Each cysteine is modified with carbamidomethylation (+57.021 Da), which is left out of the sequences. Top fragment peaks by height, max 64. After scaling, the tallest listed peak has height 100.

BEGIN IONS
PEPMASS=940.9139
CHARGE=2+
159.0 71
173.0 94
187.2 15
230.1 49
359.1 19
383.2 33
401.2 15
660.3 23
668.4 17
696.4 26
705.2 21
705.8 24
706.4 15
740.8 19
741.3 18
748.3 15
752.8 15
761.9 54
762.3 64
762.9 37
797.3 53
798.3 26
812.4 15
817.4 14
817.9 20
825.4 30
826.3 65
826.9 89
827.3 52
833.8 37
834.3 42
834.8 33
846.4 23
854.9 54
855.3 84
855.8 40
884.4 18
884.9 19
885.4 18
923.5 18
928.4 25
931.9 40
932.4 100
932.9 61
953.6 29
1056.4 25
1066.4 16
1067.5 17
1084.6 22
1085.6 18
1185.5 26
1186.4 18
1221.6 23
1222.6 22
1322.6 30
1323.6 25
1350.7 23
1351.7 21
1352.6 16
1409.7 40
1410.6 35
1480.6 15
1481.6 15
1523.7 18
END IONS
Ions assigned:
| m/z | ion |
|---|---|
| 173.0 | y2 |
| 230.1 | y3 |
| 359.1 | y4 |
| 660.3 | y7 |
| 797.3 | y8 |
| 928.4 | y9 |
| 1056.4 | y10 |
| 1185.5 | y11 |
| 1322.6 | y12 |
| 1409.7 | y13 |
| 705.8 | y13(2+) |
| 1480.6 | y14 |
| 740.8 | y14(2+) |
| 834.3 | y15(2+) |
| 884.4 | y16(2+) |
| 401.2 | b3 |
| 696.4 | b6 |
| 825.4 | b7 |
| 953.6 | b8 |
| 1084.6 | b9 |
| 1221.6 | b10 |
| 1350.7 | b11 |
| 761.9 | b13(2+) |
| 826.3 | b14(2+) |
| 854.9 | b15(2+) |
| 383.2 | b3-18 |
| 1067.5 | b9-17 |
| 187.2 | a2 |
| 668.4 | a6 |
| 931.9 | p-18(2+) |
| 159.0 | Imm-W |
| 798.3 | y8 isotope |
| 1085.6 | b9 isotope |
| 1186.4 | y11 isotope |
| 1222.6 | b10 isotope |
| 1323.6 | y12 isotope |
| 1351.7 | b11 isotope |
| 1410.6 | y13 isotope |
| 1481.6 | y14 isotope |
Candidates: {"LTWASHEKMHEGDEGPG": 0.99}
Mods: none; Monoisotopic mass: 1879.8159 Da; Explained intensity: 58%; Bonds covered: 14 of 16; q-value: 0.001; From protein: Protein S100-A9 (S100A9, P06702); Protein positions: 86-102; Organism: Homo sapiens; Precursor neutral mass: 1879.813 Da; Cleavage: one end was not made by the enzyme; Order taken from the database: G12-D13, P16-G17

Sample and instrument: Taxonomy: Homo sapiens. Pilot clinical proteomics study testing whether proteins measured in residual ThinPrep cervical cytology samples (notably MCM3 and EVPL) can discriminate women with no lesion (NILM), ASC-US and low-grade lesion or worse (≥LSIL). These runs are the label-free DDA shotgun analyses of individual patient ThinPrep samples, measured in monthly batches on two Orbitrap instruments; targeted PRM was used for quantification. Cleaved with trypsin. MS2 resolution: low (0.5 m/z tolerance).